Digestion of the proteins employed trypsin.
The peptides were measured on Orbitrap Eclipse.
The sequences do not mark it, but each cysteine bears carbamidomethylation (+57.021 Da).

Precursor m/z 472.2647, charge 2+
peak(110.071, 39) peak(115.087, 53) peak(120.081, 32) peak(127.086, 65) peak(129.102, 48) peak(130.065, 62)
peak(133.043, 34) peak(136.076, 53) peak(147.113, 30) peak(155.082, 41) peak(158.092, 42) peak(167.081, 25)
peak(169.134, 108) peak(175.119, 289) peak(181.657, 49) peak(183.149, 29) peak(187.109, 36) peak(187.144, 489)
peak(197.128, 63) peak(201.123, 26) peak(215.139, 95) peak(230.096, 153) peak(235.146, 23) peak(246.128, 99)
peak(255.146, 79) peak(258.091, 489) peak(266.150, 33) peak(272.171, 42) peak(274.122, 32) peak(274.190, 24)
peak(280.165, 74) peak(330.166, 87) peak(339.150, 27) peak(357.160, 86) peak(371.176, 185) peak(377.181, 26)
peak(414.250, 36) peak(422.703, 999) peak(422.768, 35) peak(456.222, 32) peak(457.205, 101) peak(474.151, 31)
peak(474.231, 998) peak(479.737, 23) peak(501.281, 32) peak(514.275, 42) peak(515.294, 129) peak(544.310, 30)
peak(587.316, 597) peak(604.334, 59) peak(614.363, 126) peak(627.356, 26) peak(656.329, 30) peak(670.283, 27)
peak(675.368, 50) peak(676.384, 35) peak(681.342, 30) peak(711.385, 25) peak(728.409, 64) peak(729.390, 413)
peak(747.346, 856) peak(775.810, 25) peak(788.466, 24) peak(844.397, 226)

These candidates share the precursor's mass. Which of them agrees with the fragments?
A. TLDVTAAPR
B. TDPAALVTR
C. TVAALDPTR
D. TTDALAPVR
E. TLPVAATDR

A = TLDVTAAPR. Matched fragment ions of the b and y series: 8 for A, 1 for B, 2 for C, 2 for D and 3 for E.

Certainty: near certain
Ions assigned:
* 187.14 = a2
* 729.39 = y7
* 175.12 = y1
* 515.29 = y5
* 614.36 = y6
* 215.14 = b2
* 330.17 = b3
* 255.15 = y2-NH3
* 197.13 = b2-H2O
* 158.09 = y1-NH3
* 272.17 = y2
* 414.25 = y4
* 711.39 = y7-H2O